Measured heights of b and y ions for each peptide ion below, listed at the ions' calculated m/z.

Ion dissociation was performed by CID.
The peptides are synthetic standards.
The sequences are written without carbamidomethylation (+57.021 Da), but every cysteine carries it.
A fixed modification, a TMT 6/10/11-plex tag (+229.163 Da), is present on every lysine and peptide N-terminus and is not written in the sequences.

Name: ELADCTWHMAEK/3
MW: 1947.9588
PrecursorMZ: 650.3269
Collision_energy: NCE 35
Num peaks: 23
359.213 4 b1
376.276 21 y1
422.731 38 y5²⁺
472.297 4 b2
505.318 31 y2
515.771 9 y6²⁺
543.334 7 b3
566.295 2 y7²⁺
576.355 100 y3
621.792 75 b8²⁺
658.361 27 b4
687.313 48 b9²⁺
703.823 1 y9²⁺
707.396 87 y4
722.831 30 b10²⁺
739.342 2 y10²⁺
787.352 20 b11²⁺
795.884 4 y11²⁺
818.392 6 b5
844.455 24 y5
919.439 22 b6
1030.534 2 y6
1105.519 35 b7

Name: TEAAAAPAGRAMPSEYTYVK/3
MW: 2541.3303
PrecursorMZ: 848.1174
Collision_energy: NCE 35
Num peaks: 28
331.218 4 b1
376.276 12 y1
460.260 8 b2
475.344 4 y2
531.298 8 b3
563.314 8 b10²⁺
602.335 8 b4
638.407 8 y3
664.353 8 b12²⁺
673.372 12 b5
739.455 8 y4
744.409 21 b6
756.396 4 b14²⁺
815.927 100 y12²⁺
820.917 42 b15²⁺
899.972 17 y14²⁺
902.518 12 y5
912.499 4 b8
935.490 8 y15²⁺
969.520 4 b9
971.009 8 y16²⁺
1006.527 8 y17²⁺
1031.561 4 y6
1034.504 8 b18²⁺
1042.046 12 y18²⁺
1084.038 8 b19²⁺
1106.567 25 y19²⁺
1215.646 4 y8

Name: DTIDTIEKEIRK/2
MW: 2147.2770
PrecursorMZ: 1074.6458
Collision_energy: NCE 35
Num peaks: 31
345.197 5 b1
376.276 13 y1
446.245 6 b2
532.377 5 y2
559.329 6 b3
630.906 2 y6²⁺
645.461 26 y3
674.356 43 b4
687.448 3 y7²⁺
737.971 97 y8²⁺
752.419 1 b9²⁺
774.503 6 y4
775.404 8 b5
795.485 5 y9²⁺
808.961 3 b10²⁺
852.027 3 y10²⁺
887.012 21 b11²⁺
888.488 7 b6
902.551 100 y11²⁺
1017.530 24 b7
1131.761 27 y5
1260.804 12 y6
1373.888 7 y7
1374.788 8 b8
1474.936 49 y8
1503.831 22 b9
1589.963 9 y9
1616.915 4 b10
1703.047 3 y10
1773.016 6 b11
1804.094 5 y11

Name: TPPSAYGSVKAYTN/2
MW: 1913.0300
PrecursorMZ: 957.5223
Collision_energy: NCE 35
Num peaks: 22
331.218 12 b1
612.355 1 b4
683.393 3 b5
723.922 14 b10²⁺
743.891 2 y12²⁺
759.440 13 b11²⁺
792.417 100 y13²⁺
825.467 6 y5
840.972 24 b12²⁺
846.456 4 b6
891.496 25 b13²⁺
903.477 1 b7
924.535 2 y6
990.509 2 b8
1011.567 2 y7
1068.589 7 y8
1089.578 3 b9
1231.652 5 y9
1302.689 2 y10
1389.721 2 y11
1486.774 3 y12
1583.827 23 y13

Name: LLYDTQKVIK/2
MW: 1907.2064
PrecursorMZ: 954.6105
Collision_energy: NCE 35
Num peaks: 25
343.254 17 b1
376.276 67 y1
456.338 26 b2
489.360 24 y2
537.376 3 y5²⁺
587.900 51 y6²⁺
588.428 36 y3
619.402 16 b3
645.413 4 y7²⁺
660.900 17 b7²⁺
710.434 31 b8²⁺
726.945 18 y8²⁺
734.429 100 b4
766.976 52 b9²⁺
783.487 29 y9²⁺
835.476 15 b5
963.535 5 b6
1073.745 10 y5
1174.792 80 y6
1289.819 24 y7
1320.793 17 b7
1419.861 25 b8
1452.883 22 y8
1532.945 55 b9
1565.967 20 y9

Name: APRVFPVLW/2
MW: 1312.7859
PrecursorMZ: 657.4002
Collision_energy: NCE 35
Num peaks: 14
205.097 6 y1
301.207 8 b1
318.181 14 y2
327.218 1 b4²⁺
400.753 7 b5²⁺
449.279 14 b6²⁺
498.813 51 b7²⁺
514.302 5 y4
554.361 4 b3
555.355 100 b8²⁺
800.498 11 b5
996.619 27 b7
1013.593 18 y8
1109.703 17 b8

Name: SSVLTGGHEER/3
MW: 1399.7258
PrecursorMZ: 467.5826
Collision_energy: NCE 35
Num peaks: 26
175.119 17 y1
217.106 2 y3²⁺
285.635 16 y4²⁺
304.162 25 y2
314.146 15 y5²⁺
317.202 3 b1
342.657 24 y6²⁺
393.180 43 y7²⁺
404.234 16 b2
433.204 31 y3
449.723 100 y8²⁺
484.772 17 b8²⁺
499.257 5 y9²⁺
503.303 50 b3
542.773 7 y10²⁺
549.293 34 b9²⁺
570.263 17 y4
613.814 21 b10²⁺
616.387 28 b4
627.284 20 y5
684.306 44 y6
717.434 10 b5
774.456 4 b6
785.354 37 y7
831.477 7 b7
898.438 4 y8

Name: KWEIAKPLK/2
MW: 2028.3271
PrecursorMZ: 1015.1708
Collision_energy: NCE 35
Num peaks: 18
376.276 23 y1
489.360 4 y2
586.413 78 y3
587.428 41 b1
721.960 4 y8²⁺
722.468 46 b6²⁺
770.995 5 b7²⁺
773.507 11 b2
827.537 31 b8²⁺
902.550 51 b3
943.670 36 y4
1086.671 28 b5
1127.792 27 y6
1256.834 16 y7
1442.914 43 y8
1443.929 100 b6
1540.982 2 b7
1654.066 16 b8

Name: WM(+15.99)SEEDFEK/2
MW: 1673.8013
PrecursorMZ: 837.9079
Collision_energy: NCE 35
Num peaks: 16
376.276 22 y1
416.250 15 b1
505.318 5 y2
563.285 4 b2
650.317 2 b3
652.387 100 y3
767.414 16 y4
779.360 7 b4
896.456 15 y5
908.402 9 b5
1023.429 51 b6
1025.499 6 y6
1112.531 14 y7
1170.497 4 b7
1259.566 7 y8
1299.540 13 b8